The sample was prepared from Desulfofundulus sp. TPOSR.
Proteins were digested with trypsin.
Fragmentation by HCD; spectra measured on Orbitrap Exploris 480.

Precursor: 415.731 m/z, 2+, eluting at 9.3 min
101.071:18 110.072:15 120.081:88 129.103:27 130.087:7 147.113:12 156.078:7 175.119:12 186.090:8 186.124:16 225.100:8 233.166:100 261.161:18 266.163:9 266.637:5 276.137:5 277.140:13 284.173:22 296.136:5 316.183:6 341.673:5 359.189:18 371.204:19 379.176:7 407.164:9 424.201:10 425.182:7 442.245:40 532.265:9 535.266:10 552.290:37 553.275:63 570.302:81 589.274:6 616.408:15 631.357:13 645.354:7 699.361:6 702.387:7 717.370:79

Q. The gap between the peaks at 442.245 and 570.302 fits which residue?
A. The residue mass of glutamine (Q) is 128.059, which matches the gap of 128.057.

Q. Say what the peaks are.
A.
- 147.11: y1 +K
- 284.17: y2 +H
- 371.20: y3 +S
- 442.25: y4 +A
- 570.30: y5 +Q
- 717.37: y6 +F
- 359.19: y6++
- 261.16: b2 +LF
- 129.10: y1-H2O
- 130.09: y1-NH3
- 266.16: y2-H2O
- 552.29: y5-H2O
- 553.28: y5-NH3
- 277.14: y5-NH3++
- 699.36: y6-H2O
- 233.17: a2
- 225.10: internal SH
- 276.14: internal FQ
- 296.14: internal ASH
- 101.07: Imm-Q
- 110.07: Imm-H
- 120.08: Imm-F

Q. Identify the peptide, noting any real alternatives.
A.
1) LFQASHK	secure

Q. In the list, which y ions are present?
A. y1, y2, y3, y4, y5 and y6.

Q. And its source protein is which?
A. DNA helicase HerA, contains HAS-barrel and ATPase domains (SAMN02745219_03189, A0A1M6LMF1, Desulfofundulus thermosubterraneus), residues 313 to 319.